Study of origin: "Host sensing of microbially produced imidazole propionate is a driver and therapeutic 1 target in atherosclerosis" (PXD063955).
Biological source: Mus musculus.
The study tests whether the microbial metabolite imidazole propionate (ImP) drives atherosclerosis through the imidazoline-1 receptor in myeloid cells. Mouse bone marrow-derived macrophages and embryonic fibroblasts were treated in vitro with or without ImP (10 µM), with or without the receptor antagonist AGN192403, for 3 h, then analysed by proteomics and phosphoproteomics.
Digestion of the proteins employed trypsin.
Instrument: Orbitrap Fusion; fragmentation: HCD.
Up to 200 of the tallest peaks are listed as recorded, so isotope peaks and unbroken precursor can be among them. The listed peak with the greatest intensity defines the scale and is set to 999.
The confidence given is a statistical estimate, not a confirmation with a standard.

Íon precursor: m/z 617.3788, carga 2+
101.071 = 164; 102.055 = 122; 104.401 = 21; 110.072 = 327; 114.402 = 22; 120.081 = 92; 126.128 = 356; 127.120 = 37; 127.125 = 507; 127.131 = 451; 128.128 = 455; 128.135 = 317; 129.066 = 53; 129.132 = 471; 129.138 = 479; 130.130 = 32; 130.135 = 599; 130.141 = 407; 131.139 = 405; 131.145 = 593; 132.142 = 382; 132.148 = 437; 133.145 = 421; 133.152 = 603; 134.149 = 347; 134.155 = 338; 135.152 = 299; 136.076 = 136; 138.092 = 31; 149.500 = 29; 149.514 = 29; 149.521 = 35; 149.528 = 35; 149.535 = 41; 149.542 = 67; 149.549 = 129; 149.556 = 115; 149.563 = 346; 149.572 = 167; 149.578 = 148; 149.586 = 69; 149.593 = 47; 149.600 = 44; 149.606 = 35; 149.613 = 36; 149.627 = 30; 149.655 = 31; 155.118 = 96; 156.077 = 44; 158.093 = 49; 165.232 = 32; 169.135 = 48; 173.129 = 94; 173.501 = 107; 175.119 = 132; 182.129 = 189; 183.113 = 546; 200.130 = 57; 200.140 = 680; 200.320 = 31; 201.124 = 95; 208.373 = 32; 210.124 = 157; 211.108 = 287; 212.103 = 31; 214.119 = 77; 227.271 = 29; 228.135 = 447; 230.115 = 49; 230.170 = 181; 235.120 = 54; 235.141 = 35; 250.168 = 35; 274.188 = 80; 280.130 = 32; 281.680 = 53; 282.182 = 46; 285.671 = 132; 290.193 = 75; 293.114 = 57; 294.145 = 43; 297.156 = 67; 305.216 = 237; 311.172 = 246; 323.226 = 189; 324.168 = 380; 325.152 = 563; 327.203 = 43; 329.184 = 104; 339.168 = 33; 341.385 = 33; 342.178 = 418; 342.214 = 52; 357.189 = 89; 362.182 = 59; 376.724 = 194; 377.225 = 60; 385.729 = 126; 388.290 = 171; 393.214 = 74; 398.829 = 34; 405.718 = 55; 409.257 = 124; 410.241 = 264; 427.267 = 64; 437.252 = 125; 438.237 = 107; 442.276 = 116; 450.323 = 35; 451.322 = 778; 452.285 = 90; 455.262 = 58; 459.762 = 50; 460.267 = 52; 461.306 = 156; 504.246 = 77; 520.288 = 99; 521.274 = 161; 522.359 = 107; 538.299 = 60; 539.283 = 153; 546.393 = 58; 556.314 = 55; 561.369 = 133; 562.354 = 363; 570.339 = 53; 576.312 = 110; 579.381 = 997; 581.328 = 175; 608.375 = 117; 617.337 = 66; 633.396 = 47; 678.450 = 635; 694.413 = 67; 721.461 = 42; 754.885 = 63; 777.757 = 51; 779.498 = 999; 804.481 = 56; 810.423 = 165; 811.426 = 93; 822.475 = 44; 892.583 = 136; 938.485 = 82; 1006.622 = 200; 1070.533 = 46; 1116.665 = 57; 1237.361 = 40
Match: QVNITVQK[TMTpro]
Conf.: secure, 99%
PTMs: a TMTpro tag on K8; Theoretical neutral mass: 1232.7413 Da; Explained intensity: 69%; Species: Mus musculus
Explained peaks:
- 101.07: a1
- 126.13: reporter ion
- 127.12: reporter ion
- 127.13: reporter ion
- 127.13: reporter ion
- 128.13: reporter ion
- 128.14: reporter ion
- 129.13: reporter ion
- 129.14: reporter ion
- 130.13: reporter ion
- 130.14: reporter ion
- 130.14: reporter ion
- 131.14: reporter ion
- 131.15: reporter ion
- 132.14: reporter ion
- 132.15: reporter ion
- 133.15: reporter ion
- 133.15: reporter ion
- 134.15: reporter ion
- 134.16: reporter ion
- 135.15: reporter ion
- 173.13: int(TV-CO)
- 183.11: int(TV-H2O)
- 200.14: a2
- 201.12: int(TV)
- 210.12: b2-H2O
- 211.11: b2-NH3
- 214.12: int(VN)
- 228.14: b2
- 305.22: tag ion
- 311.17: int(NIT-H2O)
- 324.17: b3-H2O
- 325.15: b3-NH3
- 327.20: int(VNI)
- 329.18: int(NIT)
- 342.18: b3
- 427.27: a4
- 437.25: b4-H2O
- 438.24: b4-NH3
- 451.32: y1
- 455.26: b4
- 538.30: b5-H2O
- 539.28: b5-NH3
- 556.31: b5
- 561.37: y2-H2O
- 562.35: y2-NH3
- 579.38: y2
- 608.38: parent-H2O 2+
- 678.45: y3
- 779.50: y4
- 892.58: y5
- 1006.62: y6